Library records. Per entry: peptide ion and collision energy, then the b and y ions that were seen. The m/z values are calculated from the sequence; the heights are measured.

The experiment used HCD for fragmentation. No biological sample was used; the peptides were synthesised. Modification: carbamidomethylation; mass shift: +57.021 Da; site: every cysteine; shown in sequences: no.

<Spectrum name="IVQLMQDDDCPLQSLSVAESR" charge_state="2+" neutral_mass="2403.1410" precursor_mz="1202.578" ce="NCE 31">
<moz>175.119 213.160 262.151 341.218 391.194 454.302 462.231 545.299 561.299 585.343 648.331 713.401 761.415 828.428 846.381 848.447 910.410 943.455 976.506 1058.482 1089.590 1186.643 1346.673 1428.650 1691.754 1819.813 1950.853</moz>
<intensity>64 193 423 1000 203 260 577 13 186 67 742 29 204 11 55 322 13 39 324 69 41 478 167 61 151 72 105</intensity>
<ann>"y1+" "b2+" "y2+" "b3+" "y3+" "b4+" "y4+" "y10++" "y5+" "b5+" "y6+" "b6+" "y7+" "b7+" "y15++" "y8+" "y16++" "b8+" "y9+" "b9+" "y10+" "y11+" "y12+" "b12+" "y15+" "y16+" "y17+"</ann>
</Spectrum>

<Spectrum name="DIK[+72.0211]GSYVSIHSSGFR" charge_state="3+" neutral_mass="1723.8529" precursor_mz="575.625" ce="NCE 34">
<moz>175.119 229.118 277.140 345.670 379.209 402.212 429.234 445.728 466.241 486.256 495.262 553.273 576.793 620.309 648.820 690.332 748.878 803.416 890.448 922.452 989.516 1152.580 1239.612 1296.633</moz>
<intensity>531 295 44 248 63 31 98 163 167 50 145 539 59 71 281 855 66 252 1000 651 297 91 72 113</intensity>
<ann>"y1+" "b2+" "y5++" "y6++" "y3+" "y7++" "b3+" "y8++" "y4+" "b4+" "y9++" "y5+" "y10++" "y11++" "y12++" "y6+" "y13++" "y7+" "y8+" "b8+" "y9+" "y10+" "y11+" "y12+"</ann>
</Spectrum>

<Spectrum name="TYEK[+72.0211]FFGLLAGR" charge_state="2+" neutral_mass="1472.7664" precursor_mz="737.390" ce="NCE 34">
<moz>175.119 232.140 265.118 303.178 416.262 586.367 594.277 733.436 880.504 1080.620 1209.663</moz>
<intensity>1000 98 154 98 115 236 76 445 557 298 290</intensity>
<ann>"y1+" "y2+" "b2+" "y3+" "y4+" "y6+" "b4+" "y7+" "y8+" "y9+" "y10+"</ann>
</Spectrum>

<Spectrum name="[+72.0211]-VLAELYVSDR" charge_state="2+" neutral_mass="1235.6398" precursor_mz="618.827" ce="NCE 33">
<moz>172.097 175.119 285.181 290.146 356.218 377.178 476.246 485.261 533.282 598.345 639.310 752.394 881.436 952.473 1065.557</moz>
<intensity>106 697 1000 112 670 421 440 338 60 88 896 716 859 872 136</intensity>
<ann>"b1+" "y1+" "b2+" "y2+" "b3+" "y3+" "y4+" "b4+" "y9++" "b5+" "y5+" "y6+" "y7+" "y8+" "y9+"</ann>
</Spectrum>